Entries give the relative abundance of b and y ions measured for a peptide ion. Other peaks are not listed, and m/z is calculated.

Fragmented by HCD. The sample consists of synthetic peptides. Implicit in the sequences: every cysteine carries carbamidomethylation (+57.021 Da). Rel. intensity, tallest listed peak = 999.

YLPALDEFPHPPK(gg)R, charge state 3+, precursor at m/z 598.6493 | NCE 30
759.397 = 999 y12 2+;
611.362 = 613 y4;
675.352 = 556 y10 2+;
710.870 = 431 y11 2+;
845.474 = 341 y6;
618.810 = 204 y9 2+;
277.155 = 159 b2;
306.185 = 148 y4 2+;
561.296 = 136 y8 2+;
423.241 = 102 y6 2+;
514.310 = 79 y3;
496.775 = 57 y7 2+;
748.421 = 57 y5;
175.119 = 45 y1;
992.542 = 45 y7;
374.714 = 23 y5 2+;
1121.585 = 23 y8;
1236.612 = 23 y9

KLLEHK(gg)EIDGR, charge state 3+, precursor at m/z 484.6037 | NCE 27
662.354 = 999 y10 2+;
605.812 = 869 y9 2+;
232.140 = 629 y2;
460.251 = 320 y4;
589.294 = 290 y5;
610.835 = 240 b9 2+;
416.220 = 210 y6 2+;
549.270 = 160 y8 2+;
347.167 = 150 y3;
496.780 = 150 b7 2+;
432.259 = 140 b6 2+;
621.372 = 120 b5;
831.432 = 110 y6;
242.186 = 50 b2;
311.190 = 50 b5 2+;
553.322 = 50 b8 2+;
355.270 = 30 b3;
175.119 = 20 y1;
968.491 = 20 y7;
1097.533 = 10 y8

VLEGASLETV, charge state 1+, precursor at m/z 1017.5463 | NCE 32
557.293 = 999 b6;
213.160 = 931 b2;
470.261 = 657 b5;
342.202 = 520 b3;
219.134 = 370 y2;
670.377 = 342 b7;
399.224 = 329 b4;
799.420 = 315 b8;
348.177 = 219 y3;
118.086 = 164 y1;
900.467 = 164 b9;
805.394 = 96 y8;
548.293 = 68 y5;
676.351 = 68 y7;
461.261 = 55 y4;
619.330 = 55 y6

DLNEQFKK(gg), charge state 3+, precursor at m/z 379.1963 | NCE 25
536.319 = 999 y3;
229.118 = 899 b2;
664.378 = 699 y4;
793.420 = 629 y5;
397.214 = 619 y5 2+;
261.156 = 450 y1;
389.251 = 450 y2;
454.235 = 410 y6 2+;
343.161 = 130 b3;
332.692 = 70 y4 2+;
268.663 = 60 y3 2+;
195.129 = 50 y2 2+;
472.204 = 50 b4;
907.463 = 30 y6

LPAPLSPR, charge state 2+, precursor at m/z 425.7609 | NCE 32
569.341 = 999 y5;
285.174 = 669 y5 2+;
640.378 = 470 y6;
737.430 = 240 y7;
211.144 = 200 b2;
369.219 = 140 y7 2+;
359.204 = 130 y3;
472.288 = 130 y4;
282.181 = 50 b3;
272.172 = 30 y2;
320.692 = 30 y6 2+;
175.119 = 20 y1

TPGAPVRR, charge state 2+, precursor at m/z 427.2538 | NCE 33
376.730 = 999 y7 2+;
175.119 = 649 y1;
527.341 = 240 y4;
655.400 = 210 y6;
256.129 = 160 b3;
264.174 = 100 y4 2+;
327.166 = 100 b4;
328.204 = 100 y6 2+;
752.453 = 80 y7;
199.108 = 60 b2;
679.389 = 60 b7

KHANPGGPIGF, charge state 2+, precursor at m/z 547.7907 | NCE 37
662.337 = 999 b7;
166.086 = 500 y1;
380.198 = 400 b8 2+;
223.108 = 350 y2;
331.672 = 210 b7 2+;
644.340 = 160 y7;
872.474 = 150 b9;
451.241 = 140 b4;
433.245 = 90 y4;
548.294 = 90 b5;
337.198 = 80 b3;
605.315 = 80 b6;
266.161 = 70 b2;
929.495 = 70 b10;
274.651 = 40 b5 2+;
759.390 = 40 b8;
303.161 = 30 b6 2+;
436.741 = 30 b9 2+;
490.266 = 30 y5;
336.192 = 20 y3;
547.287 = 20 y6;
465.251 = 10 b10 2+

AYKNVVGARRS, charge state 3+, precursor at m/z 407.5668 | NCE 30
493.796 = 999 y9 2+;
429.749 = 589 y8 2+;
575.328 = 220 y10 2+;
106.050 = 80 y1;
372.727 = 70 y7 2+;
546.311 = 60 y5;
235.108 = 30 b2;
323.193 = 30 y6 2+;
402.224 = 20 b8 2+;
645.379 = 10 y6

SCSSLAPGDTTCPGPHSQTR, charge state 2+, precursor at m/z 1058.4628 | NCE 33
755.839 = 999 y14 2+;
1510.670 = 969 y14;
879.443 = 799 y8;
791.357 = 450 y15 2+;
1241.569 = 290 y11;
248.070 = 230 b2;
1039.474 = 180 y9;
491.257 = 170 y4;
1581.707 = 160 y15;
1140.521 = 140 y10;
725.369 = 130 y6;
335.102 = 110 b3;
606.255 = 90 b6;
1413.618 = 90 y13;
422.134 = 80 b4;
782.390 = 80 y7;
535.218 = 70 b5;
934.931 = 70 y18 2+;
175.119 = 60 y1;
404.225 = 50 y3;
621.288 = 50 y11 2+;
276.167 = 30 y2;
628.316 = 30 y5;
847.899 = 30 y16 2+;
891.415 = 30 y17 2+

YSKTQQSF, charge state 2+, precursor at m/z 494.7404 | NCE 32
166.086 = 999 y1;
253.118 = 609 y2;
825.410 = 500 y7;
738.378 = 300 y6;
608.304 = 230 b5;
381.177 = 200 y3;
251.103 = 170 b2;
736.362 = 120 b6